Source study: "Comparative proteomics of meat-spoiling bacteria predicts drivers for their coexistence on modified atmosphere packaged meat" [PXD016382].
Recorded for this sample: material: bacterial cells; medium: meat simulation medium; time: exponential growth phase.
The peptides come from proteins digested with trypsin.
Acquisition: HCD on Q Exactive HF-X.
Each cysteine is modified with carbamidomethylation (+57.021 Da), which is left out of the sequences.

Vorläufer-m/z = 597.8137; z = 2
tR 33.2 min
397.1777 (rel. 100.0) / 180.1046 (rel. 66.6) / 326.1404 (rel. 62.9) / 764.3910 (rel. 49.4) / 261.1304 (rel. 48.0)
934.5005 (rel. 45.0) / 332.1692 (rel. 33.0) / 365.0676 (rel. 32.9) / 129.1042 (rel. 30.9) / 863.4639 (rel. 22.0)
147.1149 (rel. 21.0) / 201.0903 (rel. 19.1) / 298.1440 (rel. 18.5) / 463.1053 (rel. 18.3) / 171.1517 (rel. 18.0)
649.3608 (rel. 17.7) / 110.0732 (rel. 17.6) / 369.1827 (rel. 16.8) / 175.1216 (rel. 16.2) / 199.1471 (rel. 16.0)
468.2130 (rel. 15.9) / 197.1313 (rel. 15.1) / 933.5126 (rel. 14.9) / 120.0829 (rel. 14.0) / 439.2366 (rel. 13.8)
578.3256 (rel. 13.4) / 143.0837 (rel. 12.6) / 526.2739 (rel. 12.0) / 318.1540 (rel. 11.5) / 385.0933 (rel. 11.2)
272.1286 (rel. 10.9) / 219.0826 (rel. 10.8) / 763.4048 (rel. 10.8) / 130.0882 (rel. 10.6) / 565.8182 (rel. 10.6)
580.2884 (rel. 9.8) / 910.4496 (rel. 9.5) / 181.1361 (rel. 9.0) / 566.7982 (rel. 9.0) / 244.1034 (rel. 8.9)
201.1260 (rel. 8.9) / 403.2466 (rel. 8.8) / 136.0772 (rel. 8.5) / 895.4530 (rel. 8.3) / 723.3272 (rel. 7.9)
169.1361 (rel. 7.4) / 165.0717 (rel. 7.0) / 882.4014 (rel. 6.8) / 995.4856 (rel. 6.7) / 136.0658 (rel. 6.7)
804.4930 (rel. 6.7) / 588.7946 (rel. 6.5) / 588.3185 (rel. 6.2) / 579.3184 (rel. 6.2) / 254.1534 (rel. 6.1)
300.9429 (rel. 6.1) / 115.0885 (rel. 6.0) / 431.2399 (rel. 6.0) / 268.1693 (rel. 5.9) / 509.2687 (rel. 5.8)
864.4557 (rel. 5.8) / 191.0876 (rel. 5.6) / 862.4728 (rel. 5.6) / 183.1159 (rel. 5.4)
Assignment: IM[+15.9949]AVN[+0.9840]AGSSSLK
Conf.: 99%
Close rivals: nothing close
Modified residues: oxidation on M2 and deamidation on N5
Monoisotopic mass: 1193.5962 Da
Mass error: +13.9 ppm
Intensity explained: 33%
Cleavages seen: 6 of 11
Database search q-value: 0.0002
Protein: Acetate kinase (ackA, A0A1D2LLN0)
Residues: 4-15
Taxon: Brochothrix thermosphacta
Precursor neutral mass: 1193.613 Da
Order taken from the database: I1-M2, G7-L11
Annotated peaks:
129.1042: y1-H2O
130.0882: y1-NH3
147.1149: y1
197.1313: b2-CH4SO
261.1304: b2
268.1693: b3-CH4SO
318.1540: M[+15.9949]AV internal
332.1692: b3
403.2466: a4
431.2399: b4
565.8182: p-CH4SO++
578.3256: y6
649.3608: y7
764.3910: y8
863.4639: y9
934.5005: y10